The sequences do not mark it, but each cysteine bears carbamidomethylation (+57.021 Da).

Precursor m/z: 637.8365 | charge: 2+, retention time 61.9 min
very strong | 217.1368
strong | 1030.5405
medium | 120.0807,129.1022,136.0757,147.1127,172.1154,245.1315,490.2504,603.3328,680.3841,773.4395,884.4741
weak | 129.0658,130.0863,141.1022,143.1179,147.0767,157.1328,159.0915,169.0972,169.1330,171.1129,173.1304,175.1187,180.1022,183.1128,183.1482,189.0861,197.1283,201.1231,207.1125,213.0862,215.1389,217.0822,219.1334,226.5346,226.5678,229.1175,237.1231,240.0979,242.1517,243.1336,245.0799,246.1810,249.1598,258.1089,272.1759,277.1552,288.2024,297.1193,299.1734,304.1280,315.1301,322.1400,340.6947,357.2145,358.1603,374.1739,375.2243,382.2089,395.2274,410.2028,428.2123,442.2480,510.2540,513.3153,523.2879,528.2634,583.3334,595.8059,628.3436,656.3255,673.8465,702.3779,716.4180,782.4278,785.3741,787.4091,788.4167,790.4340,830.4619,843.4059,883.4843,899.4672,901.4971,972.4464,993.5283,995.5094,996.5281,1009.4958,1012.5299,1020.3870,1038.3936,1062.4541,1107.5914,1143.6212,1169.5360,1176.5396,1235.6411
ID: MIEQGLIDEVK
Confidence: confident, 99%
Precursor error: -0.3 ppm; Explained intensity: 61%; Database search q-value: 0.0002; Neutral mass: 1273.658 Da; Order not shown by the fragments: none
Matched peaks: 129.10 (y1-18) | 130.09 (y1-17) | 143.12 (int. GL-28) | 147.11 (y1) | 171.11 (int. GL) | 201.12 (int. ID-28) | 215.14 (int. IE-28) | 217.14 (a2) | 229.12 (int. ID) | 240.10 (int. EQ-18) | 243.13 (int. IE) | 245.13 (b2) | 246.18 (y2) | 258.11 (int. EQ) | 297.12 (int. EQG-18) | 299.17 (int. QGL) | 315.13 (int. EQG) | 357.21 (y3-18) | 358.16 (int. IDE) | 374.17 (b3) | 375.22 (y3) | 428.21 (int. IEQG) | 442.25 (y8-18^2+) | 490.25 (y4) | 603.33 (y5) | 716.42 (y6) | 773.44 (y7) | 883.48 (y8-18) | 884.47 (y8-17) | 901.50 (y8) | 1012.53 (y9-18) | 1030.54 (y9) | 1143.62 (y10)

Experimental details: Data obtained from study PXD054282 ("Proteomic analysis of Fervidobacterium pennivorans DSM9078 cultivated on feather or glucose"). The analysed material came from Fervidobacterium pennivorans DSM 9078. Sample conditions: strain: DSM 9078; genome: CP003260. enzyme=trypsin. Run on Orbitrap Exploris 480.